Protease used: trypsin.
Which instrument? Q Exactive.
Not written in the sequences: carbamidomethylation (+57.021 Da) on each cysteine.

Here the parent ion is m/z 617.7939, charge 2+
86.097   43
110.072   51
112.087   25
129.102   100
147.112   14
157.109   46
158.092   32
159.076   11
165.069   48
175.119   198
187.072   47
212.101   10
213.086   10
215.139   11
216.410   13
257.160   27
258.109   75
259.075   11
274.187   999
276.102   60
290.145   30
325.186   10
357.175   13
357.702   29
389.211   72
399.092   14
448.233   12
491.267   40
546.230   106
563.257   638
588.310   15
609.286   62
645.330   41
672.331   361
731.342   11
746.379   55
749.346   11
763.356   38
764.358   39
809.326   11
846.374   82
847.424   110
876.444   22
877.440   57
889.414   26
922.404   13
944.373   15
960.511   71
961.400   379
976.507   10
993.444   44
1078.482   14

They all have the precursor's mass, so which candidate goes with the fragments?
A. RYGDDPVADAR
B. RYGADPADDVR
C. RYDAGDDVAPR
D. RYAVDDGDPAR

The answer is RYGADPADDVR, option B.

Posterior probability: 99%
Ion assignments:
ion	m/z
imm. R-NH3	112.087
y1-H2O	157.109
y1-NH3	158.092
AD-CO internal	159.076
y1	175.119
AD internal	187.072
DP internal	213.086
y2-NH3	257.160
y2	274.187
b7-H2O++	357.175
y3	389.211
b4	448.233
b5-NH3	546.230
b5	563.257
prec-NH3++	609.286
y6	672.331
b7	731.342
b8	846.374
b9-NH3	944.373
b9	961.400
y10	1078.482